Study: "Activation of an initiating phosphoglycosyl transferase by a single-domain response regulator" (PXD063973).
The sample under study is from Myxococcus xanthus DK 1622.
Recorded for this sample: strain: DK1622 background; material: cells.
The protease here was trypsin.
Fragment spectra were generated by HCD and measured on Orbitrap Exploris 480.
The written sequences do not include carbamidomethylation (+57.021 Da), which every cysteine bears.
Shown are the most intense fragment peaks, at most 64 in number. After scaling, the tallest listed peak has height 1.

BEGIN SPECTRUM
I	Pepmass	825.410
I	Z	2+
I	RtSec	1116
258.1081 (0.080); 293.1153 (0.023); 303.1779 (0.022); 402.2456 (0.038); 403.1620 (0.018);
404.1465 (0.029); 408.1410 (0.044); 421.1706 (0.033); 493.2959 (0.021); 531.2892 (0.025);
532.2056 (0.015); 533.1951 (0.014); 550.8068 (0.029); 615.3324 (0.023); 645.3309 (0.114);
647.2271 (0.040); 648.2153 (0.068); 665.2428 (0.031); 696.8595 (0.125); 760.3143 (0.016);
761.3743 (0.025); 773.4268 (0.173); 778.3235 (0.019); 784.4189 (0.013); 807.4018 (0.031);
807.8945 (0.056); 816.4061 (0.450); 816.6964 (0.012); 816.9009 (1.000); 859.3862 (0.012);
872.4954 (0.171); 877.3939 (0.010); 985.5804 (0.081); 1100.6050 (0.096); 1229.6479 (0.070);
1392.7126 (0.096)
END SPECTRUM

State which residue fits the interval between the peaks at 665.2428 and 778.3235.
The gap amounts to 113.0807; the matching residue is leucine or isoleucine (L/I) at residue mass 113.0841.

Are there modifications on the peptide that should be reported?
No, none to report.

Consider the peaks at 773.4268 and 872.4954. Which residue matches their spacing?
With a residue mass of 99.0684, valine (V) matches the gap of 99.0686.

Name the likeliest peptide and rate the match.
{"QEYEDIVKNEVQR": "99%"}

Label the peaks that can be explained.
precursor-NH3++ (816.9009), precursor-H2O++ (816.4061), y6+ (773.4268), y7+ (872.4954), y11++ (696.8595), y5+ (645.3309), y9+ (1100.6050), y11+ (1392.7126), y8+ (985.5804), b2+ (258.1081), y10+ (1229.6479), b5-NH3+ (648.2153), internal YED (408.1410), b5-H2O+ (647.2271), y3+ (402.2456), b3+ (421.1706), b5+ (665.2428), b3-NH3+ (404.1465), y9++ (550.8068), y12++ (761.3743), y4+ (531.2892), internal EY (293.1153), y10++ (615.3324), y2+ (303.1779), y8++ (493.2959), b6+ (778.3235), b3-H2O+ (403.1620), b6-H2O+ (760.3143), b4-H2O+ (532.2056), b7-H2O+ (859.3862), b7+ (877.3939)

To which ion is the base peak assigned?
That peak, m/z 816.9009, is precursor-NH3++: the whole peptide after loss of ammonia.

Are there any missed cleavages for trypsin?
Missed after K8; count 1.

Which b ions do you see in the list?
b2, b3, b5, b6 and b7.